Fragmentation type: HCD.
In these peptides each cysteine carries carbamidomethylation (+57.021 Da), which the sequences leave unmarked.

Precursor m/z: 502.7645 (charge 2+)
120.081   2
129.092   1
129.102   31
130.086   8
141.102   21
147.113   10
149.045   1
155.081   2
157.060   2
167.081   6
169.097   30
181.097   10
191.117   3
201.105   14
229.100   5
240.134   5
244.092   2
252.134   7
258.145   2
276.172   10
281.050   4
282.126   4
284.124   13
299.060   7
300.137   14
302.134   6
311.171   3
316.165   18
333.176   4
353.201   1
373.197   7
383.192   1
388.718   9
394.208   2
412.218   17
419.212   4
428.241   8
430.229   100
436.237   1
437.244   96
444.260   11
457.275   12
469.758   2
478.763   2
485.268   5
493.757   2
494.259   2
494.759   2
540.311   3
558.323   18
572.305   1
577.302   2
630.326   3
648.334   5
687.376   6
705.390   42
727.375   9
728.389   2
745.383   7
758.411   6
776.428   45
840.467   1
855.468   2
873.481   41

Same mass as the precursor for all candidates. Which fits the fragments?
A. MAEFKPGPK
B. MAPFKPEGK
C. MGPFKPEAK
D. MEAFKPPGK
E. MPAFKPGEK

MPAFKPGEK (E). How many b and y ions match? 3 for A, 9 for B, 3 for C, 3 for D and 12 for E.

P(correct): 0.99
Assignments: [(120.081, "imm F"), (129.102, "y1-H2O"), (130.086, "y1-NH3"), (141.102, "internal PA-CO"), (147.113, "y1"), (155.081, "internal PG"), (169.097, "internal PA"), (201.105, "a2"), (229.100, "b2"), (258.145, "y2-H2O"), (276.172, "internal FK"), (282.126, "b3-H2O"), (284.124, "internal PGE"), (300.137, "b3"), (316.165, "internal PAF"), (333.176, "y3"), (353.201, "y6^2+"), (388.718, "y7^2+"), (412.218, "y4-H2O"), (428.241, "y8-H2O^2+"), (430.229, "y4"), (437.244, "y8^2+"), (444.260, "internal PAFK"), (493.757, "precursor-H2O^2+"), (494.259, "precursor-H2O^2+ isotope"), (494.759, "precursor-H2O^2+ 2nd isotope"), (540.311, "y5-H2O"), (558.323, "y5"), (687.376, "y6-H2O"), (705.390, "y6"), (758.411, "y7-H2O"), (776.428, "y7"), (855.468, "y8-H2O"), (873.481, "y8")]